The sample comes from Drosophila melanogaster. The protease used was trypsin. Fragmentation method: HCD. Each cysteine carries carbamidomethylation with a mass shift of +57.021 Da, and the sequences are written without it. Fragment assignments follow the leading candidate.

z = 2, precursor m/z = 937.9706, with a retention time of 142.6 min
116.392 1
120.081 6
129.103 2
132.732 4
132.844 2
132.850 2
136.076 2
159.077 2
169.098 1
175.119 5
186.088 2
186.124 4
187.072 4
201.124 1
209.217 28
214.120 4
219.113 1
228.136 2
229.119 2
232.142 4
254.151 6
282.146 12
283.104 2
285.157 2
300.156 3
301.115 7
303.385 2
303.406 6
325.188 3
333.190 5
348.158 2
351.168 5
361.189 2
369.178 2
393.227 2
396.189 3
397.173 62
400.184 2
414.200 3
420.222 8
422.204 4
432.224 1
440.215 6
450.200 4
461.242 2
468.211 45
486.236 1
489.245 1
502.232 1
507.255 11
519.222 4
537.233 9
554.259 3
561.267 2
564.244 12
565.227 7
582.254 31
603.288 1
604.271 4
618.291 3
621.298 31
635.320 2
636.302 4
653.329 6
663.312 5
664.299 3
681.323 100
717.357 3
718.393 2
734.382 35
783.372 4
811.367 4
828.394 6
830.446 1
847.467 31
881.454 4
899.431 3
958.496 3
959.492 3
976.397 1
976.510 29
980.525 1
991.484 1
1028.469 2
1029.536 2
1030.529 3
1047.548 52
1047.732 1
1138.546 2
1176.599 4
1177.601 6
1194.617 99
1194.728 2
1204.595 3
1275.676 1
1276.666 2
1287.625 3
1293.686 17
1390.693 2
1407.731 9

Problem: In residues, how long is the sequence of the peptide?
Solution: Its length is 18 residues.

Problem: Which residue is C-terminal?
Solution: Arginine [R].

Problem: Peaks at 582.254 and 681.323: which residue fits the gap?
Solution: A gap of 99.069 fits valine (V), residue mass 99.068.

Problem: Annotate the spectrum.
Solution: 175.119 = y1, 232.142 = y2, 333.190 = y3, 420.222 = y4, 507.255 = y5, 621.298 = y6, 734.382 = y7, 847.467 = y8, 976.510 = y9, 1047.548 = y10, 1194.617 = y11, 1293.686 = y12, 1407.731 = y13, 282.146 = b3, 397.173 = b4, 468.211 = b5, 582.254 = b6, 681.323 = b7, 828.394 = b8, 899.431 = b9, 1028.469 = b10, 489.245 = y5-H2O, 603.288 = y6-H2O, 604.271 = y6-NH3, 717.357 = y7-NH3, 830.446 = y8-NH3, 958.496 = y9-H2O, 959.492 = y9-NH3, 1029.536 = y10-H2O, 1030.529 = y10-NH3, 1176.599 = y11-H2O, 1177.601 = y11-NH3, 1275.676 = y12-H2O, 1276.666 = y12-NH3, 1390.693 = y13-NH3, 450.200 = b5-H2O, 564.244 = b6-H2O, 565.227 = b6-NH3, 663.312 = b7-H2O, 664.299 = b7-NH3, 811.367 = b8-NH3, 254.151 = a3, 369.178 = a4, 440.215 = a5, 554.259 = a6, 653.329 = a7, 159.077 = int(TG), 186.088 = int(AN), 186.124 = int(NV-CO), 187.072 = int(DA), 201.124 = int(LD-CO), 214.120 = int(NV), 219.113 = int(FA), 228.136 = int(IN), 229.119 = int(LD), 285.157 = int(ANV), 300.156 = int(LDA), 301.115 = int(DAN), 348.158 = int(FAE), 361.189 = int(NVF), 400.184 = int(DANV), 414.200 = int(LDAN), 432.224 = int(ANVF), 461.242 = int(FAEI), 120.081 = Imm-F

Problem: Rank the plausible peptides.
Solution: (pyro)-QGLDANVFAEIINSSTGR, probability 0.99

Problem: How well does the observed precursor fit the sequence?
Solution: Calculation gives m/z 937.9658, hence an error of +5.1 ppm.

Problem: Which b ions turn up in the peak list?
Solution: b3, b4, b5, b6, b7, b8, b9 and b10.

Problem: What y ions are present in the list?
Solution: y1, y2, y3, y4, y5, y6, y7, y8, y9, y10, y11, y12 and y13.